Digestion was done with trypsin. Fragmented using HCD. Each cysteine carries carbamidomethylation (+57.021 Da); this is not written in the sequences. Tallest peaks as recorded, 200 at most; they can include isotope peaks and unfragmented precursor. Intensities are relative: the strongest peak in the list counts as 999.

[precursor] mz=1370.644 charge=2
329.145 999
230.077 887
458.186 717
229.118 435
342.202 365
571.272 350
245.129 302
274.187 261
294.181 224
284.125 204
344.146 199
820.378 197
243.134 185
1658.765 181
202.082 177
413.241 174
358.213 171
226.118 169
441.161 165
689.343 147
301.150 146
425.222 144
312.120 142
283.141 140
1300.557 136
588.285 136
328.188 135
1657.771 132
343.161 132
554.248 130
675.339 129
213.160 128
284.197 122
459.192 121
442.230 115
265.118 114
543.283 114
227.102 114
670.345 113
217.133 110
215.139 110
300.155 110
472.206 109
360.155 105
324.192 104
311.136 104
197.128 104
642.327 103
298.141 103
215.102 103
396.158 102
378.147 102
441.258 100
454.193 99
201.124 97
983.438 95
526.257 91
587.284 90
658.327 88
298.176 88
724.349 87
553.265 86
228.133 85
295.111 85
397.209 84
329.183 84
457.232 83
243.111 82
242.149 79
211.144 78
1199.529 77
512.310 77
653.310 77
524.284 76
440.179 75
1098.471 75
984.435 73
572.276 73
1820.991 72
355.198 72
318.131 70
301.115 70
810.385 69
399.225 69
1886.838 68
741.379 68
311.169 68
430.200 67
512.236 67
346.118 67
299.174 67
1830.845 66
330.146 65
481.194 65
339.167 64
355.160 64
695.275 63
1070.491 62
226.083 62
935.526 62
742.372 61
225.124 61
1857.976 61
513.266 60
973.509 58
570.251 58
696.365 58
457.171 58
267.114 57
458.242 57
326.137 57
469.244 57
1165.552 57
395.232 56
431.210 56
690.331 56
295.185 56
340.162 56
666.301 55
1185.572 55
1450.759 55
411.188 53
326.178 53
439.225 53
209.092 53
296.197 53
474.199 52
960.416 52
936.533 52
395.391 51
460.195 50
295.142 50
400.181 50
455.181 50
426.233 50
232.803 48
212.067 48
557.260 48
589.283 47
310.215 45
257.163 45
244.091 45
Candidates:
1) NDVELVAINDPFITTDYMTYMFK	99%
Theoretical neutral mass: 2739.2812 Da
Bonds covered: 17 of 22
Order not fixed by the main ion series: N1-D2, N9-D10, P11-I13, F22-K23
Ion assignments: 294.18 -> y2 | 425.22 -> y3 | 588.29 -> y4 | 689.34 -> y5 | 820.38 -> y6 | 983.44 -> y7 | 1098.47 -> y8 | 1199.53 -> y9 | 1300.56 -> y10 | 1657.77 -> y13 | 1886.84 -> y15 | 230.08 -> b2 | 329.15 -> b3 | 458.19 -> b4 | 571.27 -> b5 | 670.35 -> b6 | 741.38 -> b7 | 212.07 -> b2-H2O | 311.14 -> b3-H2O | 312.12 -> b3-NH3 | 440.18 -> b4-H2O | 441.16 -> b4-NH3 | 553.27 -> b5-H2O | 554.25 -> b5-NH3 | 653.31 -> b6-NH3 | 724.35 -> b7-NH3 | 202.08 -> a2 | 301.15 -> a3 | 197.13 -> internal IT-H2O | 201.12 -> internal VE-CO | 213.16 -> internal LV | 215.10 -> internal DV | 215.14 -> internal IT | 217.13 -> internal PF-CO | 225.12 -> internal EL-H2O | 228.13 -> internal IN | 229.12 -> internal VE | 243.13 -> internal EL | 245.13 -> internal PF | 265.12 -> internal TY | 267.11 -> internal YM-CO | 284.20 -> internal LVA | 295.11 -> internal YM | 299.17 -> internal AIN | 318.13 -> internal TTD | 324.19 -> internal VEL-H2O | 326.14 -> internal DVE-H2O | 342.20 -> internal VEL | 343.16 -> internal IND | 344.15 -> internal DVE | 358.21 -> internal PFI | 360.16 -> internal DPF | 378.15 -> internal YMT-H2O | 396.16 -> internal YMT | 413.24 -> internal ELVA | 457.23 -> internal DVEL | 474.20 -> internal NDPF | 481.19 -> internal TTDY | 675.34 -> internal PFITTD | 295.19 -> y2 M+1 | 330.15 -> b3 M+1 | 459.19 -> b4 M+1 | 460.20 -> b4 M+2 | 572.28 -> b5 M+1 | 589.28 -> y4 M+1 | 984.44 -> y7 M+1 | 1658.77 -> y13 M+1